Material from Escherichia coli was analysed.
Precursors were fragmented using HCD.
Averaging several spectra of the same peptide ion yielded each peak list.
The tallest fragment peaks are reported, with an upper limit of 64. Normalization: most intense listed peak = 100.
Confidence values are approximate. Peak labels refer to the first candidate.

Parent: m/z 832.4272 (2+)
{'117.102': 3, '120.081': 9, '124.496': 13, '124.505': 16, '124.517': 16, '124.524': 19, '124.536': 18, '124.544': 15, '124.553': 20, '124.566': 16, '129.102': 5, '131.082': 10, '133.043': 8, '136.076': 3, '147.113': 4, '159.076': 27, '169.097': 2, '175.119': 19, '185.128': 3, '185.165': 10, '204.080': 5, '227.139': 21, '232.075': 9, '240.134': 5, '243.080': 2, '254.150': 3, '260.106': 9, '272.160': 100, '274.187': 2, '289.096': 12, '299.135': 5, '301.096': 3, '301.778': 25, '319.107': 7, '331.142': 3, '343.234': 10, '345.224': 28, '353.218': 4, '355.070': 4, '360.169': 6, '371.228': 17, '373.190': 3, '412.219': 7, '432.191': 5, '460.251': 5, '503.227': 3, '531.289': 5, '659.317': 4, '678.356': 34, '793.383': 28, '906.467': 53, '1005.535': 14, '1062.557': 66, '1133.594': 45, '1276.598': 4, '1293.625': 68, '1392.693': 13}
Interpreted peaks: {"b3": 272.160, "y12": 1293.625, "y10": 1062.557, "y8": 906.467, "y6": 678.356, "y3": 345.224, "y7": 793.383, "b2": 159.076, "y1": 175.119, "b4": 371.228, "y9": 1005.535, "y13": 1392.693, "internal C(+57.02)AG": 289.096, "a4": 343.234, "a2": 131.082, "internal VC(+57.02)": 260.106, "imm. F": 120.081, "internal C(+57.02)A": 232.075, "imm. C(cam)": 133.043, "internal C(+57.02)A-CO": 204.080, "y5": 531.289, "y4": 460.251, "y12-NH3": 1276.598, "b7": 659.317, "b4-H2O": 353.218, "b3-H2O": 254.150, "internal VC(+57.02)A": 331.142, "internal LVC(+57.02)": 373.190, "internal AL": 185.128, "y2": 274.187}
What it could be:
#1 SALVC(+57.02)AGVIDFADAVR	99%
Explained intensity: 66%
Taxon: Escherichia coli
Residues whose order the peaks leave open: S1-A2, C5-A6